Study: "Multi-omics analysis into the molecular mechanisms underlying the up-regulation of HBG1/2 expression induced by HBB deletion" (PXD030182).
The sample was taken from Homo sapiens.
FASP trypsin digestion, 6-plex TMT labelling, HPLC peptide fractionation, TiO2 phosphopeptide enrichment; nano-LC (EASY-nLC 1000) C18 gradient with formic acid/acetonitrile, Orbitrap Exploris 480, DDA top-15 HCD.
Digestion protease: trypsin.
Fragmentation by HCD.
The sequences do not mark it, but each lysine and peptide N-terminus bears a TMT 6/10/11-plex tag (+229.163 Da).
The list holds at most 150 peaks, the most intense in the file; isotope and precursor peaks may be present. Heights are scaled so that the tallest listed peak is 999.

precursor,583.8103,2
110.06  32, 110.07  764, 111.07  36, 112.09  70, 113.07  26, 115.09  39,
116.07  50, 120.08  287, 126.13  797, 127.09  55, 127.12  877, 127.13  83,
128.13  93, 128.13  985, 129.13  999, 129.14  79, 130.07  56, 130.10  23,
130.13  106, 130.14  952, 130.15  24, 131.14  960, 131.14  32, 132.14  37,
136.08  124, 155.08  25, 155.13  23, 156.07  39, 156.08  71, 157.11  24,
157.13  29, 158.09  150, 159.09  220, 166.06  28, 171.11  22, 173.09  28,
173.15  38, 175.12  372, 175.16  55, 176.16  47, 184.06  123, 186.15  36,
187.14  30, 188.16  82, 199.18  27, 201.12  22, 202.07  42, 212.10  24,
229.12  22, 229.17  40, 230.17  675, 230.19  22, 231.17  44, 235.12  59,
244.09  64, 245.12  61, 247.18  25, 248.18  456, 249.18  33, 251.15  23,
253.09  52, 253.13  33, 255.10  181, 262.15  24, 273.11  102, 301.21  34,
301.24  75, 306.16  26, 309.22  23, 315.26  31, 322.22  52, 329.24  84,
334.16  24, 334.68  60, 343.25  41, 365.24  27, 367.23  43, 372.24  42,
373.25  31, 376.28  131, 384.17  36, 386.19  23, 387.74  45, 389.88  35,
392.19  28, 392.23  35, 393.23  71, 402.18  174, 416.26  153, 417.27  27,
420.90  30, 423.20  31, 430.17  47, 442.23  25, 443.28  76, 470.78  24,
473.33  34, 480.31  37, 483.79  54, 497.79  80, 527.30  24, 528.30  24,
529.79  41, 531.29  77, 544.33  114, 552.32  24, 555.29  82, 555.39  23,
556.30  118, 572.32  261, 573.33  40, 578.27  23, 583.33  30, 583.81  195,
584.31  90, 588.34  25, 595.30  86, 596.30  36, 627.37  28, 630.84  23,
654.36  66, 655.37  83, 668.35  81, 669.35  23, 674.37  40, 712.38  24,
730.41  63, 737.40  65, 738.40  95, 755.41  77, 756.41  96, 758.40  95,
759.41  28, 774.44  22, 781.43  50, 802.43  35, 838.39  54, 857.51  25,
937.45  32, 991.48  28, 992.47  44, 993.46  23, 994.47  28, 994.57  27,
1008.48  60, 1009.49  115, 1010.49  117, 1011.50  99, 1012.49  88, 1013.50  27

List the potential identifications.
VNEWFSR, 90%

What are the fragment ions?
175.12 (y(1)), 262.15 (y(2)), 595.30 (y(4)), 838.39 (y(6)), 329.24 (b(1)), 443.28 (b(2)), 572.32 (b(3)), 758.40 (b(4)), 157.11 (y(1)-H2O), 158.09 (y(1)-NH3), 245.12 (y(2)-NH3), 392.19 (y(3)-NH3), 578.27 (y(4)-NH3), 555.29 (b(3)-NH3), 301.24 (a(1)), 544.33 (a(3)), 730.41 (a(4)), 583.81 (precursor++), 430.17 (int. NEW), 112.09 (imm R-NH3), 120.08 (imm F), 159.09 (imm W), 230.17 (intact tag), 126.13 (reporter), 127.12 (reporter), 127.13 (reporter), 128.13 (reporter), 128.13 (reporter), 129.13 (reporter), 129.14 (reporter), 130.13 (reporter), 130.14 (reporter), 130.15 (reporter), 131.14 (reporter), 131.14 (reporter), 132.14 (reporter isotope), 231.17 (intact tag isotope), 573.33 (b(3) isotope), 584.31 (precursor++ isotope), 596.30 (y(4) isotope), 759.41 (b(4) isotope)

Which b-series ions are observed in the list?
b1, b2, b3 and b4.

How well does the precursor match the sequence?
The error is -1.9 ppm relative to the theoretical m/z of 583.8114.

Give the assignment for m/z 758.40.
The ion b(4) accounts for m/z 758.40: the first 4 residues (VNEW), charge 1+.